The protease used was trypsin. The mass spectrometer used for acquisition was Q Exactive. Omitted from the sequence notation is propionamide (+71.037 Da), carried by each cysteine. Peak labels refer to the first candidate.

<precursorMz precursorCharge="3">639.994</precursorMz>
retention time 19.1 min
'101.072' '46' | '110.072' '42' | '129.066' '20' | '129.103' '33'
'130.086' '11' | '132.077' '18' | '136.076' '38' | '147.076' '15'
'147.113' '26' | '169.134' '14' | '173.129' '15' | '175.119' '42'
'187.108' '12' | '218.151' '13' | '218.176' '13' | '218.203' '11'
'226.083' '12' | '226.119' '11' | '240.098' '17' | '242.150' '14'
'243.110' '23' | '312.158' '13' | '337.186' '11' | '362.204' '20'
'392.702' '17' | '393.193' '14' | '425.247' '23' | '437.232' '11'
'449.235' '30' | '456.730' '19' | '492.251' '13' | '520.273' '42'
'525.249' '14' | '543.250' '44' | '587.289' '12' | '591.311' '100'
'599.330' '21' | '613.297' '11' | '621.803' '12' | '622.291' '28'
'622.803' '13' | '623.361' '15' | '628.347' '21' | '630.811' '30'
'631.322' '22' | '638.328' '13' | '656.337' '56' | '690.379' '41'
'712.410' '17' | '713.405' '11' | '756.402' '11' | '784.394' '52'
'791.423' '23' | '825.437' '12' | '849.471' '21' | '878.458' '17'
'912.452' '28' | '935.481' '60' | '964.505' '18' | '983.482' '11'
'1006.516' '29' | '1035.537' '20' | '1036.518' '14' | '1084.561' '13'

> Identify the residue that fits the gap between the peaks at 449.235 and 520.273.
The residue matching the gap of 71.038 is alanine (A), residue mass 71.037.

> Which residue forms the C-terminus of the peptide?
Lysine [K].

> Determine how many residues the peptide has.
The peptide has 19 residues.

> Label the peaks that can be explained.
imm. Q 101.072, internal-AG 129.066, y1-18 129.103, y1-17 130.086, y1 147.113, y2 218.151, internal-QL 242.150, y4 362.204, b6^2+ 392.702, y5 449.235, b7^2+ 456.730, b8^2+ 492.251, y6 520.273, b4 543.250, y7 591.311, b5-18 638.328, b5 656.337, y8 690.379, a6 756.402, b6 784.394, y9 791.423, y10 878.458, b7 912.452, y11 935.481, b8 983.482, y12 1006.516

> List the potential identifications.
#1 EREQLQQAGSTVAASGSAK [99%]

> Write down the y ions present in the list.
y1, y2, y4, y5, y6, y7, y8, y9, y10, y11 and y12.

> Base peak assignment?
m/z 591.311 is due to y7, that is, the last 7 residues (AASGSAK), charge 1+.

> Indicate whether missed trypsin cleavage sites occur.
Total missed: 1 (after R2).